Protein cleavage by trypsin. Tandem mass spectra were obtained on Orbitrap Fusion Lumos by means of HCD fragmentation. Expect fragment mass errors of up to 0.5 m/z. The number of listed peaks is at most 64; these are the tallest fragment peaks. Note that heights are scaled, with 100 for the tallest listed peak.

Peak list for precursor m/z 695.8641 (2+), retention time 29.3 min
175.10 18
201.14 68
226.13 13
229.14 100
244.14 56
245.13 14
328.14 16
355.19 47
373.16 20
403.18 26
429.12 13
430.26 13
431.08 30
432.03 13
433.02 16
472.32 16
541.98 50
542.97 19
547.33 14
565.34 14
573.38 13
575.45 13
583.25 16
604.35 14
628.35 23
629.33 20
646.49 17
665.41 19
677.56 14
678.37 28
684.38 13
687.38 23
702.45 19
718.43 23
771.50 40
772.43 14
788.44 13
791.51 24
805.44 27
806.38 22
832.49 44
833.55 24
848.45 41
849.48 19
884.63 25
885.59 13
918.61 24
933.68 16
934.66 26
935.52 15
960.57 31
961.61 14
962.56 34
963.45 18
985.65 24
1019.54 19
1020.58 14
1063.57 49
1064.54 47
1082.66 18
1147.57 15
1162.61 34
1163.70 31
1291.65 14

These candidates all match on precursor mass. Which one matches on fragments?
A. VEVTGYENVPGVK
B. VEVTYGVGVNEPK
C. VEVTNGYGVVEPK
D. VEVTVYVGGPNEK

C, i.e. VEVTNGYGVVEPK.

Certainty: 99%
Identified fragments:
- a2, 201.14
- y2-H2O, 226.13
- b2, 229.14
- y2, 244.14
- b3, 328.14
- y3-H2O, 355.19
- y3, 373.16
- b4, 429.12
- y4, 472.32
- b6-NH3, 583.25
- y6, 628.35
- y12^2, 646.49
- y7, 791.51
- y8, 848.45
- y8 iso1, 849.48
- y9, 962.56
- y9 iso1, 963.45
- y10, 1063.57
- b11, 1147.57
- y11, 1162.61
- y11 iso1, 1163.70
- y12, 1291.65